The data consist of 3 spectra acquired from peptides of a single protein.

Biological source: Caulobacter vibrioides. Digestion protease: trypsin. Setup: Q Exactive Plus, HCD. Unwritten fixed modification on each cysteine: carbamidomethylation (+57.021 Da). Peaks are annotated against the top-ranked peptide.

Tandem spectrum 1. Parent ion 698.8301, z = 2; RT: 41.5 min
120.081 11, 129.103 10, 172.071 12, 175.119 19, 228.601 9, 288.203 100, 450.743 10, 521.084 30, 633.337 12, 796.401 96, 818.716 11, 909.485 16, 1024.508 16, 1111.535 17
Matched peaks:
  175.119 y1 +R
  288.203 y2 +L
  633.337 y5 +VMD
  796.401 y6 +Y
  909.485 y7 +I
  1024.508 y8 +D
  1111.535 y9 +S
  172.071 b2 +NG
Best candidate: NGNSDIYVMDLR
Posterior probability: 0.99
Close rivals: none close

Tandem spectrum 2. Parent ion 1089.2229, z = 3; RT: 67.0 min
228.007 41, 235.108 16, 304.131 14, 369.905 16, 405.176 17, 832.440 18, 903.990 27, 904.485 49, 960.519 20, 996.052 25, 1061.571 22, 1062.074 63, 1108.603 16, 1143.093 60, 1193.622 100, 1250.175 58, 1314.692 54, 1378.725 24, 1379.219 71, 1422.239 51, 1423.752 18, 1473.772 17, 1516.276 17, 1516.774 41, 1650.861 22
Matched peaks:
  832.440 y7
  1108.603 y9 +YL
  1650.861 y15
  903.990 y16 2+ +R
  960.519 y17 2+ +L
  996.052 y18 2+ +A
  1061.571 y19 2+ +M
  1143.093 y20 2+ +Y
  1193.622 y21 2+ +T
  1250.175 y22 2+ +L
  1314.692 y23 2+ +E
  1378.725 y24 2+ +Q
  1422.239 y25 2+ +S
  1516.276 y27 2+ +ST
  235.108 b2 +FS
  304.131 b3-H2O
  405.176 b4-H2O
  904.485 y16 2+ iso1
  1379.219 y24 2+ iso1
  1516.774 y27 2+ iso1
Best candidate: FSSTSQELTYMALRPTGSSIYLLNLETSR
Posterior probability: 0.99
Close rivals: none close

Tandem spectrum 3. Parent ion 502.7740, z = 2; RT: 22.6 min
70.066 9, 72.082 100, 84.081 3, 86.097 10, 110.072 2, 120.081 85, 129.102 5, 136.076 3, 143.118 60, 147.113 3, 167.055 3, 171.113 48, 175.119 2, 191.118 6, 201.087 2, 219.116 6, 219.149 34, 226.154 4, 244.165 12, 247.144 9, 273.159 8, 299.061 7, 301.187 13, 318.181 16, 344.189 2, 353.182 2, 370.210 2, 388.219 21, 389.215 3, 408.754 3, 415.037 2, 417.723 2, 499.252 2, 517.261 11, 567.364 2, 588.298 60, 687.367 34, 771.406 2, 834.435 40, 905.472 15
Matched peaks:
  147.113 y1 +K
  244.165 y2 +P
  301.187 y3 +G
  388.219 y4 +S
  517.261 y5 +E
  588.298 y6 +A
  687.367 y7 +V
  344.189 y7 2+
  834.435 y8 +F
  417.723 y8 2+
  905.472 y9 +A
  171.113 b2 +VA
  318.181 b3 +F
  129.102 y1-H2O
  226.154 y2-H2O
  370.210 y4-H2O
  499.252 y5-H2O
  143.118 a2
  201.087 int(AE)
  219.149 int(FV-CO)
  247.144 int(FV)
  389.215 int(AFVA)
  70.066 imm P
  72.082 imm V
  84.081 imm K-NH3
  120.081 imm F
Best candidate: VAFVAESGPK
Posterior probability: 0.99
Close rivals: none close

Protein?
Tol-Pal system protein TolB (tolB, Q9A3H4).

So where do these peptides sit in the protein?
VAFVAESGPK (167-176), FSSTSQELTYMALRPTGSSIYLLNLETSR (208-236), NGNSDIYVMDLR (266-277).

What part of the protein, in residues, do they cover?
12% (51 of 432 residues).